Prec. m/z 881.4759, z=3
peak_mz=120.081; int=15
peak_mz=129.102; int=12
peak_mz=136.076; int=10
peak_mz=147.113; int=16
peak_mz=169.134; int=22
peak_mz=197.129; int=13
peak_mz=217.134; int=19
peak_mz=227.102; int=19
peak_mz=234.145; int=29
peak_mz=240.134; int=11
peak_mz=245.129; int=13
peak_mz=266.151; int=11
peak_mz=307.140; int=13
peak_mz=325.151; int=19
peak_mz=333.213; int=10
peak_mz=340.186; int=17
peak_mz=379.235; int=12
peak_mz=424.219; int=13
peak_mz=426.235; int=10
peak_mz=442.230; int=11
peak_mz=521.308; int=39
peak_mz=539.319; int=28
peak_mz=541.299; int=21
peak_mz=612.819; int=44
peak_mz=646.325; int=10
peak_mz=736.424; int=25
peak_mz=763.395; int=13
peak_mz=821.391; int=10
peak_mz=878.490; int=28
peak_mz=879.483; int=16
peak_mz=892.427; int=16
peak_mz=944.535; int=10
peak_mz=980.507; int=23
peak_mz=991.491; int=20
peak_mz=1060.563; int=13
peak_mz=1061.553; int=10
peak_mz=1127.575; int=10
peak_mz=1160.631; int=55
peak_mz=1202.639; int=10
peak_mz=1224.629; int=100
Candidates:
1) AAPVSLPEIPGSTVVPFTTM(+15.99)QVAVSK - 0.90
Modified residues: oxidation on M20 | Formula: C119H196N28O37S | Theoretical neutral mass: 2641.4037 Da | Backbone bonds with an ion: 10 of 25 | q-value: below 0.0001 | From protein: Dihydrolipoamide acetyltransferase component of pyruvate dehydrogenase complex (LOC101257857, A0A3Q7GDJ7) | Residues: 227-252 | Species: Solanum lycopersicum
Fragment assignments: 147.113 (y1); 234.145 (y2); 333.213 (y3); 980.507 (y9); 1127.575 (y10); 1224.629 (y11); 612.819 (y11(2+)); 240.134 (b3); 426.235 (b5); 539.319 (b6); 878.490 (b9); 129.102 (y1-H2O); 1160.631 (y11-CH4SO); 521.308 (b6-H2O); 1202.639 (b13-H2O); 169.134 (internal PV-CO); 197.129 (internal PV); 217.134 (internal PF-CO); 227.102 (internal PE); 245.129 (internal PF); 340.186 (internal LPE); 442.230 (internal PGSTV); 541.299 (internal PGSTVV); 120.081 (imm F)

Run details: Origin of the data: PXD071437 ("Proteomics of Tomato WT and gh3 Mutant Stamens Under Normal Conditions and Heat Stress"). Sampled organism(s): Solanum lycopersicum. Sample conditions: strain: Micro-Tom; material: stamens from 10 mm floral buds. The proteins had been digested by trypsin. Instrument = Q Exactive.